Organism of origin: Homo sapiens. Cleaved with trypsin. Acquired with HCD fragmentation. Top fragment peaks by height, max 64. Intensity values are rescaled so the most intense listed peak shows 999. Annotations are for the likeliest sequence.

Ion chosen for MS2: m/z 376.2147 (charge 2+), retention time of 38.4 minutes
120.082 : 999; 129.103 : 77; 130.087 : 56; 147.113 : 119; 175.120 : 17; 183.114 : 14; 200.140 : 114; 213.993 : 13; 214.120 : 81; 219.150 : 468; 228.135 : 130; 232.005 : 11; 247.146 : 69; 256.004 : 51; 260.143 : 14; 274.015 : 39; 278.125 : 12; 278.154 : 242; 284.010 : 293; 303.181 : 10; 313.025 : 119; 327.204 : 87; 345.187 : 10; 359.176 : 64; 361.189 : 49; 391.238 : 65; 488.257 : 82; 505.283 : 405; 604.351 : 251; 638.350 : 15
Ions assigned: 120.082: imm. F; 129.103: y1-H2O; 130.087: y1-NH3; 147.113: y1; 200.140: int(NL-CO); 214.120: int(VN); 219.150: a2; 228.135: int(NL); 247.146: b2; 260.143: y2-H2O; 278.154: y2; 327.204: int(VNL); 359.176: int(NLM); 361.189: b3; 391.238: y3; 488.257: y4-NH3; 505.283: y4; 604.351: y5
Candidate sequences: {"FVNLMK": "high, 99%"}
Calculated monoisotopic mass: 750.4098 Da
Error: +6.7 ppm
Intensity explained: 85%
Bonds covered: 5 of 5
Organism: Homo sapiens